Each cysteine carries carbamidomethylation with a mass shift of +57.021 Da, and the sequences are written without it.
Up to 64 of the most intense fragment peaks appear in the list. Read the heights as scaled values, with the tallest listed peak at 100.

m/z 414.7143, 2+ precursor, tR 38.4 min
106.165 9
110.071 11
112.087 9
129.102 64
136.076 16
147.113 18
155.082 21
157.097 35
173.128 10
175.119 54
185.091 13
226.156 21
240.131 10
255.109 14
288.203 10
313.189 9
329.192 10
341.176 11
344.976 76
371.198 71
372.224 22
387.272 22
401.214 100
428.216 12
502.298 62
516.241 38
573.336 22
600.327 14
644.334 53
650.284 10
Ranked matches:
#1 SPKDPER 98%
Modified residues: none
Formula: C34H57N11O13
Calculated mass: 827.4137 Da
Error: +0.4 ppm
Explained intensity: 49%
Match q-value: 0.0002
Observed mass: 827.414 Da
Assignments: 175.119 = y1+, 401.214 = y3+, 516.241 = y4+, 644.334 = y5+, 371.198 = y6++, 185.091 = b2+, 313.189 = b3+, 428.216 = b4+, 157.097 = a2+, 226.156 = internal-PK, 112.087 = imm. R-NH3

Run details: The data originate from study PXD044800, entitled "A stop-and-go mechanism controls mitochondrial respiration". Organism: Saccharomyces cerevisiae. Conditions of this sample: material: mitochondria. Digest: trypsin. Mass spectrometer used: Orbitrap Exploris 480.